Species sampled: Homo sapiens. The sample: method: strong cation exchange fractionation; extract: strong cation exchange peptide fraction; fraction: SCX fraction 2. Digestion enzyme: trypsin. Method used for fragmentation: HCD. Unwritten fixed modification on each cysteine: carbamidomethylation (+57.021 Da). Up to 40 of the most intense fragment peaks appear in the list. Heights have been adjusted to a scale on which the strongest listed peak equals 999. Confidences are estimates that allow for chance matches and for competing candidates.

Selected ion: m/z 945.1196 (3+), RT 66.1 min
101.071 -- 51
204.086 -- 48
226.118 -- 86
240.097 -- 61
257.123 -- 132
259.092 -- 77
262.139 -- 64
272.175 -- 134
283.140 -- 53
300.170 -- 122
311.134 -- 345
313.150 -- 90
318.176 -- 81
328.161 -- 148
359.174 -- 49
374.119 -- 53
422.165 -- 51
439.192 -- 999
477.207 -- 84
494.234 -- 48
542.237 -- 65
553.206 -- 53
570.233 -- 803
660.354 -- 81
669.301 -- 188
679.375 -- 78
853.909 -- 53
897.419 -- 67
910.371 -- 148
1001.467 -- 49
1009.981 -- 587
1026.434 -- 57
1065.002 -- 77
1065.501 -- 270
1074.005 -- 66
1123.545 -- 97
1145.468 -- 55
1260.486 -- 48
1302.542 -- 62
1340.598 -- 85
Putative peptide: QAQQMVQPQSPVAVSQSKPGCYDNGK at M+1
Posterior probability: 0.90
Molecular formula: C118H190N36O41S2
Calculated mass: 2831.3331 Da
Bonds covered: 9 of 25
From protein: Fibronectin (FN1, P02751)
Species: Homo sapiens
Residues the ladder does not order: Q1-Q3, Q4-M5, P8-Q9, P11-V14, S15-K18, P19-D23, N24-K26
Peak identities: 318.176: y3, 910.371: y8, 1340.598: y12, 853.909: y16++, 897.419: y17++, 1009.981: y19++, 1074.005: y20++, 1123.545: y21++, 328.161: b3, 1001.467: y19-NH3++, 1065.002: y20-H2O++, 1065.501: y20-NH3++, 311.134: b3-NH3, 439.192: b4-NH3, 570.233: b5-NH3, 669.301: b6-NH3, 101.071: a1, 300.170: a3, 226.118: internal QP, 257.123: internal QQ, 313.150: internal PQS, 359.174: internal QMV